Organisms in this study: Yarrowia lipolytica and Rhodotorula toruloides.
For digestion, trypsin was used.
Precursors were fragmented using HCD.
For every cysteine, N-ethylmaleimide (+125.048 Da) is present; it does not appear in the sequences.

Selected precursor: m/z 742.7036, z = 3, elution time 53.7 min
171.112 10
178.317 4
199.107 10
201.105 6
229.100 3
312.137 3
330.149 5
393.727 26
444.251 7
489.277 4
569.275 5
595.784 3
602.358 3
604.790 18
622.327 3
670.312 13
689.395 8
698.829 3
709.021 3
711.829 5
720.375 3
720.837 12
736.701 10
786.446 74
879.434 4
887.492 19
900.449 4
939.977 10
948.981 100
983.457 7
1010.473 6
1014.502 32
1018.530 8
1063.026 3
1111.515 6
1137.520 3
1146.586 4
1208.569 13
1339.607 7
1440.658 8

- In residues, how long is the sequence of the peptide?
  Peptide length = 21 residues.

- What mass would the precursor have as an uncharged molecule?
  2225.089 Da; that is (m/z − 1.00728) times 3.

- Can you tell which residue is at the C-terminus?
  Arginine, i.e. R.

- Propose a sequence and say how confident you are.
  {"TPMPSRPESPGAMTPSINSLR": "high"}

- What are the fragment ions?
  y4 (489.277), y5 (602.358), y6 (689.395), y7 (786.446), y7^2 (393.727), y8 (887.492), y8^2 (444.251), y9 (1018.530), y11 (1146.586), y12^2 (622.327), y17^2 (900.449), y18^2 (948.981), y19^2 (1014.502), y20^2 (1063.026), y20^3 (709.021), b2 (199.107), b3 (330.149), b9 (983.457), b11 (1137.520), b11^2 (569.275), b12 (1208.569), b12^2 (604.790), b13 (1339.607), b13^2 (670.312), b14 (1440.658), b14^2 (720.837), y18-H2O^2 (939.977), b3-H2O (312.137), b12-H2O^2 (595.784), b14-H2O^2 (711.829), a2 (171.112), p-H2O^3 (736.701), int. PM-CO (201.105), int. PM (229.100)